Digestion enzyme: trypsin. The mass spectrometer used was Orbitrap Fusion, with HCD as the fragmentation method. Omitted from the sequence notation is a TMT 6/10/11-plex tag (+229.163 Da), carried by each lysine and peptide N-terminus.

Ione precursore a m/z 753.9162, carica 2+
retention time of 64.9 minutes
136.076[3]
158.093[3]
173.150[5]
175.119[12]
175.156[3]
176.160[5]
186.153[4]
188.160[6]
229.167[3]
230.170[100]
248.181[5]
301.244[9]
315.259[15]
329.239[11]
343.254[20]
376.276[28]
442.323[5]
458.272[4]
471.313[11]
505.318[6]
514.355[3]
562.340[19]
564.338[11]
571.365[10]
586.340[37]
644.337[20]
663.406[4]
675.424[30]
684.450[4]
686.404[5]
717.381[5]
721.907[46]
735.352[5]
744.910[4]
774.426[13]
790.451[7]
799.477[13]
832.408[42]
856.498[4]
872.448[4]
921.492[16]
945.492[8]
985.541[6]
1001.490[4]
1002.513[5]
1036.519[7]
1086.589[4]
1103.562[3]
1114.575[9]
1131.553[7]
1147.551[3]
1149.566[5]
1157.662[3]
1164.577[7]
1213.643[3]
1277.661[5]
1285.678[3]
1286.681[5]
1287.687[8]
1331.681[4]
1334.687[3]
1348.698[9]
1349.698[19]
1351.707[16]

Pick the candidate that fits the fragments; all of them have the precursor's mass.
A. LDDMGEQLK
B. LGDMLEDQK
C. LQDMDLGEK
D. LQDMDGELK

Option C: LQDMDLGEK.

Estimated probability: 99%
Fragment assignments: tag ion (230.170), a1 (315.259), b1 (343.254), y1 (376.276), b2 (471.313), y2 (505.318), y3 (562.340), b3 (586.340), y4 (675.424), b4 (717.381), precursor-H2O++ (744.910), y5 (790.451), b5 (832.408), y6 (921.492), b6 (945.492), b7 (1002.513), y7 (1036.519), a8 (1103.562), b8 (1131.553), y8-NH3 (1147.551), y8 (1164.577)